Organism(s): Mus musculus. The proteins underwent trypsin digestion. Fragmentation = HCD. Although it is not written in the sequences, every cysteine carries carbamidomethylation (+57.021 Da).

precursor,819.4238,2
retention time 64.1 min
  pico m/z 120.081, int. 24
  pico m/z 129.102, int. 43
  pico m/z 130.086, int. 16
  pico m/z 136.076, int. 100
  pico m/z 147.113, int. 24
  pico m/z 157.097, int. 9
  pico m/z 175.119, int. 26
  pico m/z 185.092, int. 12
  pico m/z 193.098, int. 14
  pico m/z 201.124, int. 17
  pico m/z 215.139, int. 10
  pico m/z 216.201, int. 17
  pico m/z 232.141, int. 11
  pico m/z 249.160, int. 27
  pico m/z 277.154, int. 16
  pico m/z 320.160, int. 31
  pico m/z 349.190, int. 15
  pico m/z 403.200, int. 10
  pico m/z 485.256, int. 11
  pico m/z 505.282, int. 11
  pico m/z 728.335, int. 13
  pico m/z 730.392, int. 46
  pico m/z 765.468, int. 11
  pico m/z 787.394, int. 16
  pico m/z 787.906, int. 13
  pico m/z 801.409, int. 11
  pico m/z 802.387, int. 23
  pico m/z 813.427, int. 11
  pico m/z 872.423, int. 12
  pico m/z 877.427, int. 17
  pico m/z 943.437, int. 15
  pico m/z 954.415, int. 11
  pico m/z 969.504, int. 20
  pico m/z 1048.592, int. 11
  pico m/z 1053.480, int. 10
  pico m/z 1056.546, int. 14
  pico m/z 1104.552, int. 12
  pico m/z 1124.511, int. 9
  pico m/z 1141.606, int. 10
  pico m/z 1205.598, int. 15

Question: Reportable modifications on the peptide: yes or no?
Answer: Yes, the peptide has oxidation on M8.

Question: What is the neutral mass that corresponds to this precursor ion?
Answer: The m/z less the proton mass (1.00728), all multiplied by 2, is 1636.833 Da.

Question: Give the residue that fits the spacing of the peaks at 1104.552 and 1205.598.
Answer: With a residue mass of 101.048, threonine (T) matches the gap of 101.046.

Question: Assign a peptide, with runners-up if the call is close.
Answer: GVYLTNIM[+15.9949]PQGVAMK - high

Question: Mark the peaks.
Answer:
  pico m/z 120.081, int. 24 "unknown"
  pico m/z 129.102, int. 43 "a2"
  pico m/z 130.086, int. 16 "y1-NH3"
  pico m/z 136.076, int. 100 "Y immonium"
  pico m/z 147.113, int. 24 "y1"
  pico m/z 157.097, int. 9 "b2"
  pico m/z 175.119, int. 26 "unknown"
  pico m/z 185.092, int. 12 "unknown"
  pico m/z 193.098, int. 14 "unknown"
  pico m/z 201.124, int. 17 "unknown"
  pico m/z 215.139, int. 10 "int(LT)"
  pico m/z 216.201, int. 17 "unknown"
  pico m/z 232.141, int. 11 "unknown"
  pico m/z 249.160, int. 27 "int(YL-CO)"
  pico m/z 277.154, int. 16 "int(YL)"
  pico m/z 320.160, int. 31 "b3"
  pico m/z 349.190, int. 15 "y3"
  pico m/z 403.200, int. 10 "unknown"
  pico m/z 485.256, int. 11 "unknown"
  pico m/z 505.282, int. 11 "y5"
  pico m/z 728.335, int. 13 "unknown"
  pico m/z 730.392, int. 46 "y7"
  pico m/z 765.468, int. 11 "unknown"
  pico m/z 787.394, int. 16 "unknown"
  pico m/z 787.906, int. 13 "unknown"
  pico m/z 801.409, int. 11 "unknown"
  pico m/z 802.387, int. 23 "unknown"
  pico m/z 813.427, int. 11 "y8-CH4SO"
  pico m/z 872.423, int. 12 "unknown"
  pico m/z 877.427, int. 17 "y8"
  pico m/z 943.437, int. 15 "unknown"
  pico m/z 954.415, int. 11 "unknown"
  pico m/z 969.504, int. 20 "unknown"
  pico m/z 1048.592, int. 11 "unknown"
  pico m/z 1053.480, int. 10 "unknown"
  pico m/z 1056.546, int. 14 "unknown"
  pico m/z 1104.552, int. 12 "y10"
  pico m/z 1124.511, int. 9 "unknown"
  pico m/z 1141.606, int. 10 "y11-CH4SO"
  pico m/z 1205.598, int. 15 "y11"

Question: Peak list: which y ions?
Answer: y1, y3, y5, y7, y8, y10 and y11.

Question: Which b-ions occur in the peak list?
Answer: b2 and b3.

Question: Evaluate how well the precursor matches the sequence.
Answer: The calculated m/z equals 819.4231; accordingly, the error equals +0.8 ppm.